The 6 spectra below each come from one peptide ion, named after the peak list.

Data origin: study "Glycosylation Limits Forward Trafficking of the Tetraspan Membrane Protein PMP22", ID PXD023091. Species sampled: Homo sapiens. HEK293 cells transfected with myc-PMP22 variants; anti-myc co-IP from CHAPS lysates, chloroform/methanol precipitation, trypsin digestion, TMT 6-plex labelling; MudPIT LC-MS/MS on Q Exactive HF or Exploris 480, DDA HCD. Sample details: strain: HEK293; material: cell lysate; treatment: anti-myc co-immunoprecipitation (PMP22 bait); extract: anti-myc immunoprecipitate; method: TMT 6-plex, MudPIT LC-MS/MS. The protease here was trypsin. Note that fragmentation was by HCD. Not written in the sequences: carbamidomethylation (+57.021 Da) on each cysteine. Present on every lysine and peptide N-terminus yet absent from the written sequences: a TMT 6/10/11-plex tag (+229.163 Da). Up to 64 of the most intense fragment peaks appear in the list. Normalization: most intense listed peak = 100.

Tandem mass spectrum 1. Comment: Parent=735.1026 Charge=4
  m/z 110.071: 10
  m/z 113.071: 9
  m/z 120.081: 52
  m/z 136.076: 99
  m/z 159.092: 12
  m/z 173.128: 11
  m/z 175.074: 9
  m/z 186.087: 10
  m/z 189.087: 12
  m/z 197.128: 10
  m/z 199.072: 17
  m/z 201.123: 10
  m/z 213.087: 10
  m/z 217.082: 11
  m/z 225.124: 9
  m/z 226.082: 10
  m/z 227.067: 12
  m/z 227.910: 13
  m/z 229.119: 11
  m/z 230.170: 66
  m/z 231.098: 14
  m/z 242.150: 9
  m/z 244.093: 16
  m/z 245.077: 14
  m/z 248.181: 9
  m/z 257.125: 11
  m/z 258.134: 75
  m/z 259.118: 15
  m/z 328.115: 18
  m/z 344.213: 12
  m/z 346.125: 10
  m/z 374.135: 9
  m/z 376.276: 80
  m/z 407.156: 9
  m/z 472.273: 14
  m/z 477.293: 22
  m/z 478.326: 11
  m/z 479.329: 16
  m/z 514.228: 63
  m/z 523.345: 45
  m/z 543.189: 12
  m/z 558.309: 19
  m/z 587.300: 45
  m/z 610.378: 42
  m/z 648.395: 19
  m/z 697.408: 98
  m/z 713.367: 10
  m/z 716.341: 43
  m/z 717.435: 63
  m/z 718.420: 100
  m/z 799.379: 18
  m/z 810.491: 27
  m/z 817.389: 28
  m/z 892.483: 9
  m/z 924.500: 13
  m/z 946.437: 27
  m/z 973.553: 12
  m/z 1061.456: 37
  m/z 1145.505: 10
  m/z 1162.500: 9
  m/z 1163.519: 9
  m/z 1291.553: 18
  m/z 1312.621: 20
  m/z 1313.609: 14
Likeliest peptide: NQDETEDTELQGMNEYLSSFK isolated at M+1 [probable]
Calculated monoisotopic mass: 2935.3799 Da
Explained intensity: 60%
Measured neutral mass: 2936.381 Da (M+1 peak)
Peak annotations:
136.08: imm. Y
697.41: y4
376.28: y1
230.17: intact tag
120.08: imm. F
523.35: y2
587.30: b3
716.34: b4
610.38: y3
1061.46: b7
817.39: b5
810.49: y5
946.44: b6
328.12: int. DET-H2O
1291.55: b9
799.38: b5-H2O
199.07: int. DT-H2O
244.09: int. QD
231.10: int. ET
245.08: int. DE
472.27: b2
344.21: b1
227.07: int. DE-H2O
189.09: int. DT-CO
973.55: y6
173.13: int. LS-CO
217.08: int. DT
186.09: int. QG
201.12: int. LS
213.09: int. ET-H2O
346.13: int. DET
242.15: int. LQ
407.16: int. NEY
1162.50: b8

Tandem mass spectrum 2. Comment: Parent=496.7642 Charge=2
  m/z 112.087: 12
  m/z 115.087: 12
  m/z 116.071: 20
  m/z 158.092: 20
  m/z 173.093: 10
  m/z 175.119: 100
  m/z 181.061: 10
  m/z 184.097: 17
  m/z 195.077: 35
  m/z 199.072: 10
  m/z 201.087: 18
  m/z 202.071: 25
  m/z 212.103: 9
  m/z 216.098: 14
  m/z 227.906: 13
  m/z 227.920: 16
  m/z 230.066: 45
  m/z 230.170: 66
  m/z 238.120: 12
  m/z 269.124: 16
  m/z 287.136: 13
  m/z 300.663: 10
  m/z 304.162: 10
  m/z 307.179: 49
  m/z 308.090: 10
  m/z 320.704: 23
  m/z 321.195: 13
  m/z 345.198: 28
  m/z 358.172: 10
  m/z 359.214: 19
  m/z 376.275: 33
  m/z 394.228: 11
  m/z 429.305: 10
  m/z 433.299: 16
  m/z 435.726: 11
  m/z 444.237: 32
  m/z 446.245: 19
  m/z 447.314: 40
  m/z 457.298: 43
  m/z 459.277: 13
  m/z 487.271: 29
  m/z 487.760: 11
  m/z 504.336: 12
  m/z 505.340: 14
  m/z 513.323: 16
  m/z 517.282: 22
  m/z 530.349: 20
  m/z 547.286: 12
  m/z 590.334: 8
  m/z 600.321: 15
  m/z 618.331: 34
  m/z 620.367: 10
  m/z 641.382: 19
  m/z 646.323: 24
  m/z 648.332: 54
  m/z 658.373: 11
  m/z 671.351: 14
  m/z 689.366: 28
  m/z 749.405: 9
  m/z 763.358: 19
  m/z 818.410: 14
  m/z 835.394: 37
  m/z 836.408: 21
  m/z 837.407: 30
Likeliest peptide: DTATAER [confident]
Calculated monoisotopic mass: 991.5137 Da
Explained intensity: 36%
Measured neutral mass: 991.514 Da
Peak annotations:
175.12: y1
230.17: intact tag
648.33: y6
618.33: b4
345.20: b1
689.37: b5
517.28: b3
158.09: y1-NH3
446.25: b2
600.32: b4-H2O
671.35: b5-H2O
818.41: b6
287.14: y2-NH3
547.29: y5
112.09: imm. R-NH3
487.76: precursor-H2O²⁺
304.16: y2
358.17: y3-NH3
590.33: a4

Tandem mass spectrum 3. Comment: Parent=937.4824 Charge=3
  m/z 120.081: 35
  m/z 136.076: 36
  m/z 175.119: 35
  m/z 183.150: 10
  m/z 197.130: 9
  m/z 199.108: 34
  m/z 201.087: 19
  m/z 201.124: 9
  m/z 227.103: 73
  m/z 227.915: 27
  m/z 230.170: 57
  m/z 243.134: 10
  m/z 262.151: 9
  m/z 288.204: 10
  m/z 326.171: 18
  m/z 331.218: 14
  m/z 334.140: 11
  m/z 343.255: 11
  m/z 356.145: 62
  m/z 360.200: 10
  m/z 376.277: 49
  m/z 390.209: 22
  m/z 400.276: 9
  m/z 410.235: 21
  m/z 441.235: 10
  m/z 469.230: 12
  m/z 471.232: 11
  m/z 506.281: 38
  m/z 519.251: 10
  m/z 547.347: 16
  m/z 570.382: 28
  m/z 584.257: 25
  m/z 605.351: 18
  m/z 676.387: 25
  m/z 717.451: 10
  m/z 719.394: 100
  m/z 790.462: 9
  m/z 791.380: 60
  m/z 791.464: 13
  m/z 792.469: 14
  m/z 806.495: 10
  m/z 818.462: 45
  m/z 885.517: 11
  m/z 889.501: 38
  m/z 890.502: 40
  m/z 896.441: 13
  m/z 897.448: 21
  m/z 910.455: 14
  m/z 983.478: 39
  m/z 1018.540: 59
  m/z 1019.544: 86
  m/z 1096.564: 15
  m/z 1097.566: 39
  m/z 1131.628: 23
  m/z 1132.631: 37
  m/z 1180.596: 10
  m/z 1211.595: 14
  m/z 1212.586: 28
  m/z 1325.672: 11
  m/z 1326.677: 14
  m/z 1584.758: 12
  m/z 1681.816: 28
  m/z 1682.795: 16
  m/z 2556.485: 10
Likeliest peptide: FEVNVAELPEEIDISTYIEQSR [confident]
Calculated monoisotopic mass: 2809.4225 Da
Explained intensity: 46%
Measured neutral mass: 2809.425 Da
Peak annotations:
719.39: b4
356.15: int. PEE
1018.54: b7
230.17: intact tag
818.46: b5
890.50: b6 13C
983.48: y8
889.50: b6
506.28: b2
136.08: imm. Y
120.08: imm. F
175.12: y1
584.26: int. PEEID
1131.63: b8
390.21: y3
605.35: b3
1096.56: y9
1211.60: y10
896.44: y7
469.23: int. ELPE
519.25: y4
262.15: y2
790.46: a5

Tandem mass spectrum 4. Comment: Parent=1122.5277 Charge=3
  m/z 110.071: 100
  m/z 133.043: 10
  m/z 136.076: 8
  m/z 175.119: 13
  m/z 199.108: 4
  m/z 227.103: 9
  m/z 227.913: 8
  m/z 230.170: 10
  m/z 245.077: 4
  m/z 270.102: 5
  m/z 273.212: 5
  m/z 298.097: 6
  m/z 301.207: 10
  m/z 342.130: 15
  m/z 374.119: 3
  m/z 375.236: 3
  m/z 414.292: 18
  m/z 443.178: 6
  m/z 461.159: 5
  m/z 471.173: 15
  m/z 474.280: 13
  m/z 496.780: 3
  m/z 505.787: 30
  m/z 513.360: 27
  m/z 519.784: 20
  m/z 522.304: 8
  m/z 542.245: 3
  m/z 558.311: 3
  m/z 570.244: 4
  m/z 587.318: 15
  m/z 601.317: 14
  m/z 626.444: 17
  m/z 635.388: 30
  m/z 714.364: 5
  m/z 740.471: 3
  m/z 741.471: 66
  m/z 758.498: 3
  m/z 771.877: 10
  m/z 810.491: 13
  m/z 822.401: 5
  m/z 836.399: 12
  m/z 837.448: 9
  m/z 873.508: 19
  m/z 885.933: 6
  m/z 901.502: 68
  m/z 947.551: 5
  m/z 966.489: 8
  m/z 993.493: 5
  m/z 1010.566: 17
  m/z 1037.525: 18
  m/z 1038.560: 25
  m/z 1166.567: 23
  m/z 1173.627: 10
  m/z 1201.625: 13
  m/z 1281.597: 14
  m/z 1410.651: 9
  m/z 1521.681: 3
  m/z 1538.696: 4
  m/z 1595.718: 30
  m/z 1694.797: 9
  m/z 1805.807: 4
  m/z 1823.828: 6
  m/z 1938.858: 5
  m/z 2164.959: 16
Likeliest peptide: ALVLDCHYPEDEVGQEDEAESDIFSIR [confident]
Calculated monoisotopic mass: 3364.5608 Da
Explained intensity: 87%
Measured neutral mass: 3364.561 Da
Peak annotations:
110.07: imm. H
901.50: b6
741.47: b5
1595.72: y14
635.39: y5
513.36: b3
1038.56: b7
1166.57: y10
519.78: b7²⁺
873.51: a6
414.29: b2
1037.53: y9
1010.57: a7
626.44: b4
2164.96: y19
471.17: int. PEDE
342.13: int. PED
601.32: b8²⁺
1281.60: y11
1201.63: b8
175.12: y1
836.40: b12²⁺
133.04: imm. C(cam)
1173.63: a8
301.21: b1
230.17: intact tag
771.88: b11²⁺
227.10: int. PE
1694.80: y15
837.45: y7
1410.65: y12
136.08: imm. Y
966.49: y8
522.30: y4
298.10: int. CH
1823.83: y16
885.93: b13²⁺
270.10: int. CH-CO
273.21: a1
1938.86: y17
714.36: b10²⁺
461.16: int. CHY
199.11: int. PE-CO
1538.70: y13
570.24: int. PEDEV
245.08: int. ED
1805.81: y16-H2O
374.12: int. EDE
375.24: y3
1521.68: y13-NH3

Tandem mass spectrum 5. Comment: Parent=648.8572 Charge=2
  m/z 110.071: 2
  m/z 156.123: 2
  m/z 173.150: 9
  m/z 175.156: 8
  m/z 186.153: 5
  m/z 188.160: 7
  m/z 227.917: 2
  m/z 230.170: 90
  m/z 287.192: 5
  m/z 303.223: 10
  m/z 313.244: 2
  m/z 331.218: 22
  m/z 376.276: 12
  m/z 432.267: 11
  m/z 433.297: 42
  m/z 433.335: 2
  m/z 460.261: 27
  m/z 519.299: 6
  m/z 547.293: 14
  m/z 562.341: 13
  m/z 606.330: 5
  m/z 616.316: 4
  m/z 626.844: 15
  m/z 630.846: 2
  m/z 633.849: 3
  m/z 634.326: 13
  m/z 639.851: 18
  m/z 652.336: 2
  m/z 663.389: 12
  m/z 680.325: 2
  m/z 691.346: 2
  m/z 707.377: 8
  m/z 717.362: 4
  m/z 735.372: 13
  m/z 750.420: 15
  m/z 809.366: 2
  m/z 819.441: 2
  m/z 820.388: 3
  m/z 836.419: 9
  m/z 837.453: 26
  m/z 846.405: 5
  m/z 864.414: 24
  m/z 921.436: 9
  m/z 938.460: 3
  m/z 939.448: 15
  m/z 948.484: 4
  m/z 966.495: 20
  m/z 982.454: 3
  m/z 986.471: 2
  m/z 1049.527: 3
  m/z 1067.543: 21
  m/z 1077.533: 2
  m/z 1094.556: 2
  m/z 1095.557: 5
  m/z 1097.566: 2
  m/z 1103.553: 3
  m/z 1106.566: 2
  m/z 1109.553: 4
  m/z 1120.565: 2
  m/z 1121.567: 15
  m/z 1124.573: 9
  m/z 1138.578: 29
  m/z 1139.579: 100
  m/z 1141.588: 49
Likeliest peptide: TESSTEGK [confident]
Calculated monoisotopic mass: 1295.6975 Da
Explained intensity: 56%
Measured neutral mass: 1295.700 Da
Peak annotations:
230.17: intact tag
433.30: y2
460.26: b2
837.45: y6
864.41: b6
331.22: b1
966.50: y7
639.85: precursor-H2O²⁺
750.42: y5
547.29: b3
735.37: b5
634.33: b4
562.34: y3
376.28: y1
663.39: y4
432.27: a2
303.22: a1
921.44: b7
836.42: a6
707.38: a5
519.30: a3
606.33: a4
846.41: b6-H2O
948.48: y7-H2O
717.36: b5-H2O
616.32: b4-H2O
819.44: y6-H2O

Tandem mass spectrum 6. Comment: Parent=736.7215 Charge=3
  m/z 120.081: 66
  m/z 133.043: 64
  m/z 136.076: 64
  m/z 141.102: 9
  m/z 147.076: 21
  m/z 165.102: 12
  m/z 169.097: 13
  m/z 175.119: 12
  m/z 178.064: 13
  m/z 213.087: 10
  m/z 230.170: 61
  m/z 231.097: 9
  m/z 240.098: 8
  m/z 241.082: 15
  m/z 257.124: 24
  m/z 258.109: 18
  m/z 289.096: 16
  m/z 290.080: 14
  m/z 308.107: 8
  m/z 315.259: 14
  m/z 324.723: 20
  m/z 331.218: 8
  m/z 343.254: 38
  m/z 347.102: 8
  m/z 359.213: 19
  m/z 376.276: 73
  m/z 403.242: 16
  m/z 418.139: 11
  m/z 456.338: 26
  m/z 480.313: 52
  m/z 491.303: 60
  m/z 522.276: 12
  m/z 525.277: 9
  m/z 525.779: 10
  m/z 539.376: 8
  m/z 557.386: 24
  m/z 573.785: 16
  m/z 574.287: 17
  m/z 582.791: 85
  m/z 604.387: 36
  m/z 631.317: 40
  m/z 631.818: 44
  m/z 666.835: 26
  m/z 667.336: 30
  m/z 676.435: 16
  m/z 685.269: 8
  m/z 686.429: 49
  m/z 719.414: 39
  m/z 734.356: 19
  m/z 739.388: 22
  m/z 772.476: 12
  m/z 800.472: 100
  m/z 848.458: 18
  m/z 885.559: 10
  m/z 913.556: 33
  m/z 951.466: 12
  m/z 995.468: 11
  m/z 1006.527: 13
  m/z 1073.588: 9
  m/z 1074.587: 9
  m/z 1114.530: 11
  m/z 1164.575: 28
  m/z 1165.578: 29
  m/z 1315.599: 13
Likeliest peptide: ILTENLCEGTEDLDK [confident]
Calculated monoisotopic mass: 2207.1397 Da
Explained intensity: 43%
Measured neutral mass: 2207.143 Da
Peak annotations:
800.47: b5
376.28: y1
133.04: imm. C(cam)
230.17: intact tag
491.30: y2
686.43: b4
719.41: y4
343.25: b1
604.39: y3
913.56: b6
456.34: b2
557.39: b3
848.46: y5
315.26: a1
1006.53: y7
772.48: a5
885.56: a6
1074.59: b7 13C
1073.59: b7
539.38: b3-H2O
347.10: int. CEG